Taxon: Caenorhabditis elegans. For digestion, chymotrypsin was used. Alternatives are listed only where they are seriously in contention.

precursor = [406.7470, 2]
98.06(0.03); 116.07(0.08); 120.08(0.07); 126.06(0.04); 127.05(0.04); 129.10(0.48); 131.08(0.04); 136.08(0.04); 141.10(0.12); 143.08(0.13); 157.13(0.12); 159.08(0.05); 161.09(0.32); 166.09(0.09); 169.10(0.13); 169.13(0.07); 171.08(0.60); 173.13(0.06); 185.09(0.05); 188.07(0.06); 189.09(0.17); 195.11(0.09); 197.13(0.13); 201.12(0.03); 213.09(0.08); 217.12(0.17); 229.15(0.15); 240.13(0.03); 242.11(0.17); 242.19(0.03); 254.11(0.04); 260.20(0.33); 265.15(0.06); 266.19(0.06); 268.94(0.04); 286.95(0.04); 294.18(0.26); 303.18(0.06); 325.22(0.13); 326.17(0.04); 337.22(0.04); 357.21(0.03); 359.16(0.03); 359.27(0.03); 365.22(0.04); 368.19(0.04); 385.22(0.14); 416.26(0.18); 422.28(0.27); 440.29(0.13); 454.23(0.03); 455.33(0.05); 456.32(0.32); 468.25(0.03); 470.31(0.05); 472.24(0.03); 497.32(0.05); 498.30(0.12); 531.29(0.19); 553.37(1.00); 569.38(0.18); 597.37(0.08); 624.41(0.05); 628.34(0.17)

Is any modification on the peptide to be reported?
No.

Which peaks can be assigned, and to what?
m/z 161.09: a2
m/z 171.08: b2-H2O
m/z 189.09: b2
m/z 242.11: b3-H2O
m/z 242.19: y2-H2O
m/z 260.20: y2
m/z 294.18: int PPV
m/z 325.22: int PVK
m/z 359.27: y3
m/z 365.22: int APPV
m/z 422.28: int PPVK
m/z 454.23: b5
m/z 456.32: y4
m/z 553.37: y5
m/z 624.41: y6

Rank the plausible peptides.
TSAPPVKL (prob. 99%)